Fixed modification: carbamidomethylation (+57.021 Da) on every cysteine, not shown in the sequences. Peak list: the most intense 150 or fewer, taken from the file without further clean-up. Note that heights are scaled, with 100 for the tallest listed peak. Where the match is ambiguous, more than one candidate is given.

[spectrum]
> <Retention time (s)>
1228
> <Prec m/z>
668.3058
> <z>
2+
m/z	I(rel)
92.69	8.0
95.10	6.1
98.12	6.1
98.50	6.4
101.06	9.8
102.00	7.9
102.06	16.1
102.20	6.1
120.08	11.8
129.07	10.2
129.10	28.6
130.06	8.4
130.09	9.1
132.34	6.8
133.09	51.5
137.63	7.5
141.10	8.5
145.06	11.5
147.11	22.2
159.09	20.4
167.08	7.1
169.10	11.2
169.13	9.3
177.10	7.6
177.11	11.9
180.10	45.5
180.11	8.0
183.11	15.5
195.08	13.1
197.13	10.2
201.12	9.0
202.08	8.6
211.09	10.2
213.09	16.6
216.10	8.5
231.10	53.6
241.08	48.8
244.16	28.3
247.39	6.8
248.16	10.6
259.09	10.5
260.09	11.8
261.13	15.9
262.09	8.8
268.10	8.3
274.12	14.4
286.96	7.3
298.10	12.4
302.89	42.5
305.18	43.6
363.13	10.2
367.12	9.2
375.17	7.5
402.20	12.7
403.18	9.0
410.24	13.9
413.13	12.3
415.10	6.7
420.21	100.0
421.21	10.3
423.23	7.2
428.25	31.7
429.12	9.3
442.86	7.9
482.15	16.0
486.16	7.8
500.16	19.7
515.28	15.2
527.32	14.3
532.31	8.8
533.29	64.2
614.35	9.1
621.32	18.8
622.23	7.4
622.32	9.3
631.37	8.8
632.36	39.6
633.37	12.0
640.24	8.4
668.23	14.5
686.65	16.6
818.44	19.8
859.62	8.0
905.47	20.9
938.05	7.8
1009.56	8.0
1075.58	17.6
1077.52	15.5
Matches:
  EEGDSWVLN[+0.9840]GTK - 99%
Chemical formula: C57H86N14O23 | Calculated monoisotopic mass: 1334.5990 Da | Bonds covered: 9 of 11 | Protein: Short-chain specific acyl-CoA dehydrogenase, mitochondrial (Acads, Q07417) | Residues: 172-183 | Precursor neutral mass: 1334.597 Da
Peak identities:
102.06	a1
129.10	y1-H2O
130.09	y1-NH3
147.11	y1
159.09	immonium W
231.10	a2
241.08	b2-H2O
248.16	y2
259.09	b2
260.09	int(GDS)
274.12	int(SW)
298.10	b3-H2O
305.18	y3
402.20	y4-H2O
403.18	y4-NH3
413.13	b4-H2O
420.21	y4
421.21	y4 13C
500.16	b5-H2O
515.28	y5-H2O
533.29	y5
614.35	y6-H2O
632.36	y6
633.37	y6 13C
818.44	y7
905.47	y8
1077.52	y10

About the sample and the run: Sample origin: Mus musculus. The sample: genotype: wild type; treatment: IgG control pull-down. Protease: trypsin. Spectra were acquired by HCD fragmentation; the instrument was Q Exactive.